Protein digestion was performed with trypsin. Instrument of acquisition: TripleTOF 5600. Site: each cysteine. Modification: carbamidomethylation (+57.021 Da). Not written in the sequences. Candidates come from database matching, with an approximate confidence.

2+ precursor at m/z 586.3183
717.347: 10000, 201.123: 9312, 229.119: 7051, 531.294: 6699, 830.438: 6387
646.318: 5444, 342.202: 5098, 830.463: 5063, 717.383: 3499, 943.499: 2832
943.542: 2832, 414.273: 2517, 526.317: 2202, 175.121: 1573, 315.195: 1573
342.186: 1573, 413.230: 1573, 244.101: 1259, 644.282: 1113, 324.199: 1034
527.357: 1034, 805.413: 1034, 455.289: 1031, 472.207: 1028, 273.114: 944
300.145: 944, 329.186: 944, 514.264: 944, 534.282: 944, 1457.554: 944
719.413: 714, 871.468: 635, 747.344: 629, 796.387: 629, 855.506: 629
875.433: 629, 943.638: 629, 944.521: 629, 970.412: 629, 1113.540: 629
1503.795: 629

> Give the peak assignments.
175.121	y(1) +R
531.294	y(5)
646.318	y(6) +D
717.347	y(7) +A
830.438	y(8) +L
229.119	b(2) +DI
342.202	b(3) +L
455.289	b(4) +L
526.317	b(5) +A
514.264	y(5)-17
201.123	a(2)

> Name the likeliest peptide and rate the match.
DILLADGALDR - 99%

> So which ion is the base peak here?
The signal at m/z 717.347 is annotated y(7): the last 7 residues (ADGALDR), charge 1+.

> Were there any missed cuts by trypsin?
None.